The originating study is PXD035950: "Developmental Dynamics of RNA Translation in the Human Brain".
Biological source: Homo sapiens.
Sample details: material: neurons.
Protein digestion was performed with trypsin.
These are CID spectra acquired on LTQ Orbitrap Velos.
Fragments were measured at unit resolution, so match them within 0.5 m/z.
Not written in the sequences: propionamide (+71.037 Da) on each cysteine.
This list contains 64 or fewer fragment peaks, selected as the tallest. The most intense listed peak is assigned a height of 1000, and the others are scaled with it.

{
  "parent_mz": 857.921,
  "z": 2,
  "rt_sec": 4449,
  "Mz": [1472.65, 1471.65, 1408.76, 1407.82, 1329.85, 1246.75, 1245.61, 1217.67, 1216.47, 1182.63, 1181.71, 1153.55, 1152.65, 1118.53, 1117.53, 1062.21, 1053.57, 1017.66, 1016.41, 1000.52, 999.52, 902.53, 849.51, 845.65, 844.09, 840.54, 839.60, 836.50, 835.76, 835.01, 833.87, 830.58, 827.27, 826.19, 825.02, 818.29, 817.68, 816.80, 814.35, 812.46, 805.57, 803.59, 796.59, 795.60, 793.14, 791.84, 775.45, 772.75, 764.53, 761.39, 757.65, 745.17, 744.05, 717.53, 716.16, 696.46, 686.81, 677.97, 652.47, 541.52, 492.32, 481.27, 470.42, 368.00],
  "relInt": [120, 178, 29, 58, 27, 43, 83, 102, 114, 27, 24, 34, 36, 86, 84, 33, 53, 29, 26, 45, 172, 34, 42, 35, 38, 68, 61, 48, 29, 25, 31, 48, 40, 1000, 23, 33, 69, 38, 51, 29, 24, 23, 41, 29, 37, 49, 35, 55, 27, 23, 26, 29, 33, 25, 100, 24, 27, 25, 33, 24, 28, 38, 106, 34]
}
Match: GINTLVTYDM(ox)VPEPK and a sodium ion in place of a proton (+21.982 Da), position not fixed by the fragments
Confidence: 90%
Protein match: Cytochrome c oxidase subunit 5A, mitochondrial (COX5A, P20674); Taxon: Homo sapiens
Ions assigned:
m/z 1471.65: b(13)
m/z 999.52: b(9)
m/z 1472.65: b(13) isotope
m/z 1216.47: y(10)
m/z 470.42: y(4)
m/z 716.16: y(12)++ or y(6)
m/z 1118.53: a(10)
m/z 1117.53: y(9)
m/z 1245.61: b(11)
m/z 1000.52: b(9) isotope
m/z 1246.75: b(11) isotope
m/z 481.27: b(5)-H2O
m/z 1016.41: y(8)